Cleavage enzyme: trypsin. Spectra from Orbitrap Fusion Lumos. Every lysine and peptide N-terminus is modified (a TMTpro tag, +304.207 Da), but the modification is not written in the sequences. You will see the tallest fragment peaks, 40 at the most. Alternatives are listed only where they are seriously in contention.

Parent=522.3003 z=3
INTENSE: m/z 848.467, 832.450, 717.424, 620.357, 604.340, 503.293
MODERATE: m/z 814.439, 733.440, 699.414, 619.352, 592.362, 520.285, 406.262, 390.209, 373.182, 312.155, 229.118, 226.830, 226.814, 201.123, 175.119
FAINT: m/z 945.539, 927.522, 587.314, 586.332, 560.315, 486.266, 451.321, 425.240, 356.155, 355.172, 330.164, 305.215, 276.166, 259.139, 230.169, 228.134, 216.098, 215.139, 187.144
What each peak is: y1 175.119 | int LT-CO 187.144 | int LD-CO 201.123 | int LT 215.139 | int NT 216.098 | int IN 228.134 | int LD 229.118 | y2-NH3 259.139 | y2 276.166 | tag ion 305.215 | int DLT-H2O 312.155 | int DLT 330.164 | y3-NH3 373.182 | y3 390.209 | b1 406.262 | y4-NH3 486.266 | y4 503.293 | y5-H2O 586.332 | y5-NH3 587.314 | a3 592.362 | y5 604.340 | b3 620.357 | y6-H2O 699.414 | y6 717.424 | b4 733.440 | y7-H2O 814.439 | y7 832.450 | b5 848.467 | y8-H2O 927.522 | y8 945.539
Proposed peptides:
* TDVLDLTINTR - 99%
Modified residues: only the fixed ones | Chemical formula: C61[13C]7H118N16[15N]2O23 | Intensity explained: 90% | Bonds covered: 9 of 10 | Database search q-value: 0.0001 | Residues whose order the peaks leave open: D2-V3